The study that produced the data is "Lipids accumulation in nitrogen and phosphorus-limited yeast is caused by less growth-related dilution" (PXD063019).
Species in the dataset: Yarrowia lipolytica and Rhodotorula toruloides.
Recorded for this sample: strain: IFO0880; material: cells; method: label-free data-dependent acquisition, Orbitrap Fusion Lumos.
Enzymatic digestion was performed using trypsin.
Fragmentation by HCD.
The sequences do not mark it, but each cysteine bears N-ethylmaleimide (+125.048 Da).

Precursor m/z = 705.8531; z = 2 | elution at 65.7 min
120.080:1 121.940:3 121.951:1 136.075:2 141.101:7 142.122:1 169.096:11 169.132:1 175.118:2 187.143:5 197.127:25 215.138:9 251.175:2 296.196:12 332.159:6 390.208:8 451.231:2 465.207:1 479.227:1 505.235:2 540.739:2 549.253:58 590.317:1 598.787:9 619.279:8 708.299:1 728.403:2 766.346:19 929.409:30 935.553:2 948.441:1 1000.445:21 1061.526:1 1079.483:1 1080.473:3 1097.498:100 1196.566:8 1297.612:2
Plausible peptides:
1) ITVPAYFNDSQR - high, 99%
Monoisotopic mass: 1409.6939 Da; Explained intensity: 95%; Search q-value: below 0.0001; Termini: one end was not made by the enzyme; Stretches of unproven order: S10-Q11
What each peak is:
m/z 175.12: y1+
m/z 390.21: y3+
m/z 505.24: y4+
m/z 619.28: y5+
m/z 766.35: y6+
m/z 929.41: y7+
m/z 465.21: y7++
m/z 1000.45: y8+
m/z 1097.50: y9+
m/z 549.25: y9++
m/z 1196.57: y10+
m/z 598.79: y10++
m/z 1297.61: y11+
m/z 215.14: b2+
m/z 1079.48: y9-H2O+
m/z 1080.47: y9-NH3+
m/z 540.74: y9-NH3++
m/z 197.13: b2-H2O+
m/z 296.20: b3-H2O+
m/z 187.14: a2+
m/z 141.10: PA-CO internal
m/z 169.10: PA internal
m/z 332.16: PAY internal
m/z 479.23: PAYF internal
m/z 708.30: PAYFND internal
m/z 120.08: immonium F
m/z 136.08: immonium Y